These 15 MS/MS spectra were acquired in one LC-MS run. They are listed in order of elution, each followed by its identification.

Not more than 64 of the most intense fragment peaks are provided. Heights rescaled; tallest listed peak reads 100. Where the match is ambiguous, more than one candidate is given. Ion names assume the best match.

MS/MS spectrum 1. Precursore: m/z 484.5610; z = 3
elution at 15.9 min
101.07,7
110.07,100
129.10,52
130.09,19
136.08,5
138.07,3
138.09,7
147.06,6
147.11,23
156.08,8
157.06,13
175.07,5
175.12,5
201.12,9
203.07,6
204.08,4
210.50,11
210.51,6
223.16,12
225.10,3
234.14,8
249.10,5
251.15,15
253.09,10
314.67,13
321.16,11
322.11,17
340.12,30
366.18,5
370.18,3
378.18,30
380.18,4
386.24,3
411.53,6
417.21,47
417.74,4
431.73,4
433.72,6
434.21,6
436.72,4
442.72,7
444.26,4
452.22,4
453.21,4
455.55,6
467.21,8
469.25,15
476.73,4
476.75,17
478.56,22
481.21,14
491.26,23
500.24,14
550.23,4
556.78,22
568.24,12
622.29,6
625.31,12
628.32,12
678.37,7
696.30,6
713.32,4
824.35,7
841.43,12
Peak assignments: 147.11 = y1, 321.16 = y2, 378.18 = y3, 491.26 = y4, 628.32 = y5, 314.67 = y5^2, 442.72 = y7^2, 500.24 = y8^2, 556.78 = y9^2, 625.31 = y10^2, 417.21 = y10^3, 455.55 = y11^3, 203.07 = b2, 340.12 = b3, 453.21 = b4, 568.24 = b5, 696.30 = b6, 824.35 = b7, 481.21 = b8^2, 129.10 = y1-18, 130.09 = y1-17, 370.18 = y6-17^2, 434.21 = y7-17^2, 322.11 = b3-18, 550.23 = b5-18, 175.07 = a2, 478.56 = parent-18^3, 223.16 = internal-HI-28, 225.10 = internal-DH-28, 251.15 = internal-HI, 253.09 = internal-DH, 366.18 = internal-DHI, 101.07 = imm. Q, 110.07 = imm. H
Matches: {"SDHIDQQHLGC[+71.0371]K": 0.90}
Taxon: Bacillus subtilis

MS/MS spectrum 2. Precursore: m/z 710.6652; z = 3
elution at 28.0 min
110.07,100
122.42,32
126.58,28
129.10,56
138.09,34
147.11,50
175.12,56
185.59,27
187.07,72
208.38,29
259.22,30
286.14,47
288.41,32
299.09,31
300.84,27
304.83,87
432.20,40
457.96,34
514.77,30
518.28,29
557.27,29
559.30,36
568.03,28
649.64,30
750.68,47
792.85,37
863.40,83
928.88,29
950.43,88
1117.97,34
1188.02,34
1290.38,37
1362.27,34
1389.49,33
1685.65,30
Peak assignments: 175.12 = y1, 863.40 = y7, 432.20 = y7^2, 950.43 = y8, 792.85 = y13^2, 187.07 = b2, 286.14 = b3, 110.07 = imm. H
Matches: {"GEVFLHNM[+15.9949]HVSPYEQGNR": 0.90}
Error: -0.5 ppm | Bonds covered: 6 of 17 | Taxon: Bacillus subtilis

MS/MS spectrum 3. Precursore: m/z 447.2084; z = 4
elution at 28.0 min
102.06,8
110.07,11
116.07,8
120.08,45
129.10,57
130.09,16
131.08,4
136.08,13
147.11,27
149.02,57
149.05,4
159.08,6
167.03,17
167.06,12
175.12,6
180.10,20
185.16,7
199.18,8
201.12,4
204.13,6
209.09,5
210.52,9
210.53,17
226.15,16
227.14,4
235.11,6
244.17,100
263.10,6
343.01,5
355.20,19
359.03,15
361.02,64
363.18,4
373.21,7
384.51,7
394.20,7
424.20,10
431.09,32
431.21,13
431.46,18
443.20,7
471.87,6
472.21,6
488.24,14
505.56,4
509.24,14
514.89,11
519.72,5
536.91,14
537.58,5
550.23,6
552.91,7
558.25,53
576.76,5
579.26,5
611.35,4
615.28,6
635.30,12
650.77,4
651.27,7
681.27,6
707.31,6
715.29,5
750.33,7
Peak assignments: 147.11 = y1, 244.17 = y2, 373.21 = y3, 488.24 = y4, 635.30 = y5, 750.33 = y6, 509.24 = y12^3, 558.25 = y13^3, 384.51 = b9^3, 707.31 = b11^2, 471.87 = b11^3, 514.89 = b12^3, 129.10 = y1-18, 130.09 = y1-17, 226.15 = y2-18, 227.14 = y2-17, 355.20 = y3-18, 431.21 = parent-64^4, 102.06 = imm. E, 120.08 = imm. F, 431.46 = parent-64^4 13C, 472.21 = b11^3 13C
Matches: {"IM[+15.9949]DRFDKNDFDEPK": 0.99}
Error: +0.3 ppm | Bonds covered: 8 of 13 | Taxon: Bacillus subtilis

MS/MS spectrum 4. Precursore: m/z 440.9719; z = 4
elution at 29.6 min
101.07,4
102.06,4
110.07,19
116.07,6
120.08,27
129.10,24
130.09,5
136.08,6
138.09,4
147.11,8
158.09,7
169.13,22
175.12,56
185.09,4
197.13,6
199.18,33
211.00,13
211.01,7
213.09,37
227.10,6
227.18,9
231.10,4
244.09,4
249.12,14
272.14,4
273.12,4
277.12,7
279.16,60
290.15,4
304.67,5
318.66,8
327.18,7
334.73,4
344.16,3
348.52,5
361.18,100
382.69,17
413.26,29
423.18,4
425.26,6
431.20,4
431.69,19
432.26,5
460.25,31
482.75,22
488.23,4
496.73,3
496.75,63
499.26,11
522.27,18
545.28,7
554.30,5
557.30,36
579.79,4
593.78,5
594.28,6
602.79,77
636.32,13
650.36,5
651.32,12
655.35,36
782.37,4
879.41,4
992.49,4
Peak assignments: 175.12 = y1, 290.15 = y2, 361.18 = y3, 460.25 = y4, 557.30 = y5, 279.16 = y5^2, 272.14 = b2, 499.26 = b4, 636.32 = b5, 318.66 = b5^2, 382.69 = b6^2, 879.41 = b7, 992.49 = b8, 496.75 = b8^2, 545.28 = b9^2, 602.79 = b10^2, 651.32 = b11^2, 158.09 = y1-17, 273.12 = y2-17, 344.16 = y3-17, 431.20 = b7-18^2, 431.69 = b7-17^2, 488.23 = b8-17^2, 593.78 = b10-18^2, 594.28 = b10-17^2, 169.13 = internal-PV-28, 185.09 = internal-PD-28, 197.13 = internal-PV, 213.09 = internal-PD, 244.09 = internal-QD, 101.07 = imm. Q, 110.07 = imm. H
Matches: {"RDLNHQDLPDPVADR": 0.99}
Error: -0.9 ppm | Bonds covered: 12 of 14 | Taxon: Bacillus subtilis

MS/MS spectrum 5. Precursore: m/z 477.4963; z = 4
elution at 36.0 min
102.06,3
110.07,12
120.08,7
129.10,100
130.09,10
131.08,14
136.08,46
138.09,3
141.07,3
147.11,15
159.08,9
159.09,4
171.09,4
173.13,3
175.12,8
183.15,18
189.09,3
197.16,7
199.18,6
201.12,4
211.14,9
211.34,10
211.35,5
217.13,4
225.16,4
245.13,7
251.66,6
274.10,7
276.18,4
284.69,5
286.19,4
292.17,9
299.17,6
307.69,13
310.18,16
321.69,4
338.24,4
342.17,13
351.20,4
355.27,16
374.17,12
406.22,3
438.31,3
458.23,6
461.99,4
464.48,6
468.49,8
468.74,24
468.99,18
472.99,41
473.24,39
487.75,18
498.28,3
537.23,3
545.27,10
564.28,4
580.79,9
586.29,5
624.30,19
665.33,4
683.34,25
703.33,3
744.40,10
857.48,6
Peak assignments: 147.11 = y1, 310.18 = y2, 586.29 = y4, 683.34 = y5, 342.17 = y5^2, 406.22 = y6^2, 487.75 = y7^2, 545.27 = y8^2, 580.79 = y9^2, 624.30 = y10^2, 703.33 = y12^2, 355.27 = b3, 251.66 = b4^2, 129.10 = y1-18, 130.09 = y1-17, 292.17 = y2-18, 665.33 = y5-18, 225.16 = b2-17, 338.24 = b3-17, 438.31 = b4-64, 321.69 = b6-18^2, 458.23 = b9-18^2, 472.99 = parent-18^4, 473.24 = parent-17^4, 131.08 = internal-GT-28, 141.07 = internal-GT-18, 159.08 = internal-GT, 189.09 = internal-TS, 217.13 = internal-PF-28, 245.13 = internal-PF, 274.10 = internal-SAD, 374.17 = internal-PFE, 537.23 = internal-PFEY, 102.06 = imm. E, 120.08 = imm. F, 136.08 = imm. Y
Matches: {"KLIM[+15.9949]GTSADYKPFEYK": 0.99}
Error: +0.8 ppm | Bonds covered: 11 of 15 | Taxon: Bacillus subtilis

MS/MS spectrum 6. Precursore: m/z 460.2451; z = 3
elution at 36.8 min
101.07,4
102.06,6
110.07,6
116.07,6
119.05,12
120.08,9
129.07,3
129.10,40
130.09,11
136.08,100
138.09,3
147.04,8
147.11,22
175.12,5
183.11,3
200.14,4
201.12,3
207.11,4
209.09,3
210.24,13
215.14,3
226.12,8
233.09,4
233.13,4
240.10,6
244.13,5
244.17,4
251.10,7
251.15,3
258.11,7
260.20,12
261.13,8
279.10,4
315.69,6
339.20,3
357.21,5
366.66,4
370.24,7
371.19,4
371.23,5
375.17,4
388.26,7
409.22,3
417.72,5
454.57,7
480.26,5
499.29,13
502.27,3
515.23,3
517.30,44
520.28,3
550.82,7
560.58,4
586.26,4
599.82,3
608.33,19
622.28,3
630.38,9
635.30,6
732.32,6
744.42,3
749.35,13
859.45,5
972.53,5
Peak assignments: 147.11 = y1, 260.20 = y2, 388.26 = y3, 517.30 = y4, 630.38 = y5, 315.69 = y5^2, 744.42 = y6, 859.45 = y7, 972.53 = y8, 550.82 = y9^2, 608.33 = y10^2, 279.10 = b2, 520.28 = b4, 635.30 = b5, 749.35 = b6, 129.10 = y1-18, 130.09 = y1-17, 370.24 = y3-18, 371.23 = y3-17, 499.29 = y4-18, 599.82 = y10-17^2, 502.27 = b4-18, 732.32 = b6-17, 366.66 = b6-17^2, 251.10 = a2, 454.57 = parent-17^3, 240.10 = internal-EQ-18, 244.13 = internal-DK, 258.11 = internal-EQ, 357.21 = internal-DKL, 371.19 = internal-IEQ, 101.07 = imm. Q, 102.06 = imm. E, 136.08 = imm. Y
Matches: {"YDKLDNIEQLK": 0.99}
Error: -0.4 ppm | Bonds covered: 10 of 10 | Taxon: Bacillus subtilis

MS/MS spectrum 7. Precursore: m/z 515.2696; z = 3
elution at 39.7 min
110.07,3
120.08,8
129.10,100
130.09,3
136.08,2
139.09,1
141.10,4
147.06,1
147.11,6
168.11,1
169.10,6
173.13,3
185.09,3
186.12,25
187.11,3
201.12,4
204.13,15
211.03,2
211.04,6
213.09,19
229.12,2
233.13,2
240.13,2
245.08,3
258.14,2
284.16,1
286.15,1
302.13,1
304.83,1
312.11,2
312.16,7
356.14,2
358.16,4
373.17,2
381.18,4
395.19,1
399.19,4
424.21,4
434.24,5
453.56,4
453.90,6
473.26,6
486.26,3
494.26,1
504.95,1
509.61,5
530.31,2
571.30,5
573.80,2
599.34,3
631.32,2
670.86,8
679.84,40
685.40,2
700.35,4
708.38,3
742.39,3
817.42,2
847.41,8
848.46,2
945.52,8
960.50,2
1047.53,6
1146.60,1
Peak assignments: 147.11 = y1, 434.24 = y3, 571.30 = y4, 286.15 = y4^2, 700.35 = y5, 847.41 = y6, 424.21 = y6^2, 960.50 = y7, 1047.53 = y8, 1146.60 = y9, 573.80 = y9^2, 631.32 = y10^2, 679.84 = y11^2, 453.56 = y11^3, 186.12 = b2, 129.10 = y1-18, 130.09 = y1-17, 168.11 = b2-18, 169.10 = b2-17, 381.18 = b4-17, 240.13 = b5-18^2, 302.13 = internal-DVS, 312.16 = internal-PDV, 399.19 = internal-PDVS, 110.07 = imm. H, 120.08 = imm. F, 453.90 = y11^3 13C
Matches: {"GKPDVSIFEHC[+71.0371]LK": 0.90}
Taxon: Bacillus subtilis

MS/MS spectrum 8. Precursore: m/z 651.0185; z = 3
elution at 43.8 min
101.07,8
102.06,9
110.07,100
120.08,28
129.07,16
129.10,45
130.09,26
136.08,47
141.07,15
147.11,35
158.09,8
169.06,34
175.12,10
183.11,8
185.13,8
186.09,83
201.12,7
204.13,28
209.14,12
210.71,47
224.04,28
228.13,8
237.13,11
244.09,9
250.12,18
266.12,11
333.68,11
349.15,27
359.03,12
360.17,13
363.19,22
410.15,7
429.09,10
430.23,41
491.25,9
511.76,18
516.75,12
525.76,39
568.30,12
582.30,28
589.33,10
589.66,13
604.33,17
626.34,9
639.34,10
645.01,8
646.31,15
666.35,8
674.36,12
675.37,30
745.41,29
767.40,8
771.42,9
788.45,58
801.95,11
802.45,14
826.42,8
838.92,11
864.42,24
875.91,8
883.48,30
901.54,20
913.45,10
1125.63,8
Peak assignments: 147.11 = y1, 363.19 = y3, 491.25 = y4, 604.33 = y5, 675.37 = y6, 788.45 = y7, 901.54 = y8, 1125.63 = y10, 745.41 = y13^2, 801.95 = y14^2, 883.48 = y15^2, 589.33 = y15^3, 186.09 = b2, 349.15 = b3, 826.42 = b7, 913.45 = b8, 525.76 = b9^2, 582.30 = b10^2, 674.36 = b12^2, 129.10 = y1-18, 130.09 = y1-17, 771.42 = y7-17, 169.06 = b2-17, 516.75 = b9-18^2, 158.09 = a2, 645.01 = parent-18^3, 185.13 = internal-LA, 228.13 = internal-QV, 266.12 = internal-HQ, 101.07 = imm. Q, 102.06 = imm. E, 110.07 = imm. H, 136.08 = imm. Y, 589.66 = y15^3 13C, 802.45 = y14^2 13C
Matches: {"GQYLHQVSHILALQSEK": 0.99}
Error: +0.7 ppm | Bonds covered: 12 of 16 | Taxon: Bacillus subtilis

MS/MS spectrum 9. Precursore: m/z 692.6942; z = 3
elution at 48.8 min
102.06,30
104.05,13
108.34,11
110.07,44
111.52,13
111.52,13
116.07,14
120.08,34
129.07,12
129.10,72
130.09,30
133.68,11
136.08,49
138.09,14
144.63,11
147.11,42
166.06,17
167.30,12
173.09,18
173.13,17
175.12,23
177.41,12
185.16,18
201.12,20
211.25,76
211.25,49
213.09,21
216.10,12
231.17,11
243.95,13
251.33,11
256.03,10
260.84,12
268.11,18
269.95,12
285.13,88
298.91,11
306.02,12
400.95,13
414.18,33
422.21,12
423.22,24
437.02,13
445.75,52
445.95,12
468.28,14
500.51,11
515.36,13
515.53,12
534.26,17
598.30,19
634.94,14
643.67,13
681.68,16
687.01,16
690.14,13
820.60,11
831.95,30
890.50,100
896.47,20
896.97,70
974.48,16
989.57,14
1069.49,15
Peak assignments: 147.11 = y1, 423.22 = y3, 890.50 = y7, 445.75 = y7^2, 989.57 = y8, 831.95 = y15^2, 896.47 = y16^2, 643.67 = y17^3, 285.13 = b2, 414.18 = b3, 598.30 = b5, 129.10 = y1-18, 130.09 = y1-17, 534.26 = y4-18, 1069.49 = b10-18, 687.01 = parent-17^3, 468.28 = internal-PLKE, 102.06 = imm. E, 110.07 = imm. H, 120.08 = imm. F
Matches: {"FHEALTSAETVPLKEFEK": 0.90}
Error: +1.6 ppm | Bonds covered: 8 of 17 | Taxon: Bacillus subtilis

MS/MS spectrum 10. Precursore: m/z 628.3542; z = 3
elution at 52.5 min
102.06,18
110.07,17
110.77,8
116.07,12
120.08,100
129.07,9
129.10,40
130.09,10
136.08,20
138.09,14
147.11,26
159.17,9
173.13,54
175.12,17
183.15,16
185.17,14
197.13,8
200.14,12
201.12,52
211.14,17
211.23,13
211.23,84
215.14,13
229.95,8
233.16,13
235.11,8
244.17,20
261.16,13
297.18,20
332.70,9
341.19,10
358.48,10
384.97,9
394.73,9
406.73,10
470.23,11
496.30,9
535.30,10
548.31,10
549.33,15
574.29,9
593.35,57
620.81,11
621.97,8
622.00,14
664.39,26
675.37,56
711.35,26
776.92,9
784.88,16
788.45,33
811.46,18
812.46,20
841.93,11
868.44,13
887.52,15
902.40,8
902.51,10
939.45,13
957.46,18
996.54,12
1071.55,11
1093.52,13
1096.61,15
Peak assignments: 147.11 = y1, 675.37 = y7, 788.45 = y8, 394.73 = y8^2, 887.52 = y9, 549.33 = y11^2, 200.14 = b2, 996.54 = b9, 548.31 = b10^2, 129.10 = y1-18, 130.09 = y1-17, 102.06 = imm. E
Matches: {"AKEENLTPIVIGSDVAVK": 0.90}
Error: -0.2 ppm | Bonds covered: 6 of 17

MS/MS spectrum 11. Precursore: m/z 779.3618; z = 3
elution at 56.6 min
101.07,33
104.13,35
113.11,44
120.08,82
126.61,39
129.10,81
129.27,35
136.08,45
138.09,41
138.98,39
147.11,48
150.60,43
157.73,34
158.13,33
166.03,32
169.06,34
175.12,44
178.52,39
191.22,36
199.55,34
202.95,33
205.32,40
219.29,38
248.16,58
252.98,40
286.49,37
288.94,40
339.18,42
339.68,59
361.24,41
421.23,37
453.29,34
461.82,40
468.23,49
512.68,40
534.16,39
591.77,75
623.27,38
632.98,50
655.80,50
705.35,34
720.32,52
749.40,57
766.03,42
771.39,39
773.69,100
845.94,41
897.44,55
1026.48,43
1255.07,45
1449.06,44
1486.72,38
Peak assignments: 147.11 = y1, 248.16 = y2, 361.24 = y3, 897.44 = y7, 1026.48 = y8, 705.35 = b6, 591.77 = b10^2, 655.80 = b11^2, 720.32 = b12^2, 129.10 = y1-18, 468.23 = b8-18^2, 773.69 = parent-17^3, 101.07 = imm. Q, 120.08 = imm. F
Matches: {"LHM[+15.9949]HGIFTNDQEMEEFLTK": 0.90}
Error: +1.0 ppm | Bonds covered: 7 of 18 | Taxon: Bacillus subtilis

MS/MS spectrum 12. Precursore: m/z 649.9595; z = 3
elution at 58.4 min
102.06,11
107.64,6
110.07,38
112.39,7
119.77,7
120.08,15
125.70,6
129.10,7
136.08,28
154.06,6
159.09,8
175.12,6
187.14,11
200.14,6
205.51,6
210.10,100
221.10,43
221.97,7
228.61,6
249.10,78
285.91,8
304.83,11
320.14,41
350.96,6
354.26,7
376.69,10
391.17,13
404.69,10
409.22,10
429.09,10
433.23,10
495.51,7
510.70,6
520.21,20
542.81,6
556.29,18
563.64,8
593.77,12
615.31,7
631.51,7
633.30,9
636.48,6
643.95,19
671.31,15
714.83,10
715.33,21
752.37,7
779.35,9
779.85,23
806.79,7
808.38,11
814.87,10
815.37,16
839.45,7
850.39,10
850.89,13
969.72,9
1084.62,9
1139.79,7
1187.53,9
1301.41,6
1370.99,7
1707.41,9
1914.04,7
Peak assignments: 175.12 = y1, 409.22 = y3, 556.29 = y4, 671.31 = y5, 808.38 = y6, 404.69 = y6^2, 593.77 = y9^2, 714.83 = y11^2, 779.35 = y12^2, 814.87 = y13^2, 850.39 = y14^2, 249.10 = b2, 320.14 = b3, 391.17 = b4, 520.21 = b5, 633.30 = b6, 221.10 = a2, 643.95 = parent-18^3, 102.06 = imm. E, 110.07 = imm. H, 120.08 = imm. F, 136.08 = imm. Y, 815.37 = y13^2 13C, 850.89 = y14^2 13C
Matches: {"[-17.0265]-QHAAELESQYHDFFSR": 0.99}
Error: +1.0 ppm | Bonds covered: 11 of 15 | Taxon: Bacillus subtilis

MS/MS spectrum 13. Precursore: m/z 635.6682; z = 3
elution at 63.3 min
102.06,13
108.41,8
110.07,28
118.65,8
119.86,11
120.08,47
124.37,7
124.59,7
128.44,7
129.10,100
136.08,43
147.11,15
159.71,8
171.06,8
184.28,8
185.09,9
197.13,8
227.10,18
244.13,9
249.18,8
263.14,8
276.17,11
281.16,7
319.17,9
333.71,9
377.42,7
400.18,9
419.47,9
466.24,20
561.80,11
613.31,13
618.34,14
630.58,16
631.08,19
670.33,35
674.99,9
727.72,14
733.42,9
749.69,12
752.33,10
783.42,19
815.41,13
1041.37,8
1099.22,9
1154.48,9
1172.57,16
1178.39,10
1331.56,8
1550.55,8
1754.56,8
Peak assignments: 319.17 = y3, 466.24 = y4, 613.31 = y5, 670.33 = y6, 783.42 = y7, 1172.57 = y10, 815.41 = y14^2, 276.17 = b2, 733.42 = b6, 561.80 = b9^2, 618.34 = b10^2, 102.06 = imm. E, 120.08 = imm. F, 136.08 = imm. Y
Matches: {"FKDTKLPEYLGFFSGR": 0.90}
Error: -0.2 ppm | Bonds covered: 7 of 15 | Taxon: Bacillus subtilis

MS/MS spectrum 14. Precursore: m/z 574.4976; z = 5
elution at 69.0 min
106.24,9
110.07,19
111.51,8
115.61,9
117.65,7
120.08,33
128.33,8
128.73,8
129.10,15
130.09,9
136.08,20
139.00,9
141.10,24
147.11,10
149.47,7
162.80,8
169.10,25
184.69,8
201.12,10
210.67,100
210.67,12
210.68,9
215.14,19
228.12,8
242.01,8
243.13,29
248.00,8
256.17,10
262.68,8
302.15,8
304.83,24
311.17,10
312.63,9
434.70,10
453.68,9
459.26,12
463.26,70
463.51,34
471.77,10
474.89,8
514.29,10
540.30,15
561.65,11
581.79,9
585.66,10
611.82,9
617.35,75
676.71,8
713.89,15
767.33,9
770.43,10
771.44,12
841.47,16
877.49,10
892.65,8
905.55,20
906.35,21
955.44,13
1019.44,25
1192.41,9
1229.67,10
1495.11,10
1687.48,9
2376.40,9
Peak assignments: 147.11 = y1, 471.77 = y8^2, 540.30 = y9^2, 713.89 = y12^2, 770.43 = y13^2, 841.47 = y15^2, 617.35 = y17^3, 906.35 = b7, 1019.44 = b8, 129.10 = y1-18, 130.09 = y1-17, 463.26 = y8-17^2, 955.44 = b8-64, 256.17 = internal-AAL, 311.17 = internal-PAAA, 110.07 = imm. H, 120.08 = imm. F, 136.08 = imm. Y
Matches: {"YPFM[+15.9949]M[+15.9949]FGLPAAALAIYHEAKPQNKK": 0.90}
Error: +0.5 ppm | Bonds covered: 8 of 24 | Taxon: Bacillus subtilis

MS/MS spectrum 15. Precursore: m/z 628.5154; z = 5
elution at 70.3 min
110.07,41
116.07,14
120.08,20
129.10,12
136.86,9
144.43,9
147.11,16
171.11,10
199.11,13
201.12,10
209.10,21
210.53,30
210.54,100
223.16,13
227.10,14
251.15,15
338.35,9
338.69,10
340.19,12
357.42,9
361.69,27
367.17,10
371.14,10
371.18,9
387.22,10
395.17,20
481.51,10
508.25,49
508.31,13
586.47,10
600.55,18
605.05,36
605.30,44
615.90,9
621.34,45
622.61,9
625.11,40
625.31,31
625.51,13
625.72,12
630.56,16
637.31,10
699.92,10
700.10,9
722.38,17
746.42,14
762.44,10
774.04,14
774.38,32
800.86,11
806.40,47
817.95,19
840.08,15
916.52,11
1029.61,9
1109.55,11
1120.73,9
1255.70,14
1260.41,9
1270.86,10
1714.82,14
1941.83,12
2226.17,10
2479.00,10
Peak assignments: 147.11 = y1, 508.31 = y4, 746.42 = y6, 916.52 = y8, 1029.61 = y9, 1255.70 = y11, 774.04 = y20^3, 806.40 = y21^3, 840.08 = y22^3, 209.10 = b2, 395.17 = b4, 508.25 = b5, 621.34 = b6, 722.38 = b7, 361.69 = b7^2, 129.10 = y1-18, 367.17 = a4, 625.11 = parent-17^5, 340.19 = internal-PEL, 110.07 = imm. H, 120.08 = imm. F, 625.31 = parent-17^5 13C, 625.51 = parent-17^5 13C2, 625.72 = parent-17^5 13C3, 774.38 = y20^3 13C
Matches: {"HAGELLTPPGKDEM[+15.9949]DEFPELVAHTFTIK": 0.90}
Error: +0.8 ppm | Bonds covered: 12 of 27 | Taxon: Bacillus subtilis

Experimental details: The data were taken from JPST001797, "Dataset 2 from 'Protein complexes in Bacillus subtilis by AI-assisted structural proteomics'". The biological material was derived from Bacillus subtilis subsp. subtilis str. 168. Experimental condition: strain: 168; material: cell debris (insoluble fraction); treatment: in-cell crosslinking with DSSO; fraction: SCX 14. Enzyme: trypsin. Acquisition instrument: Q Exactive HF.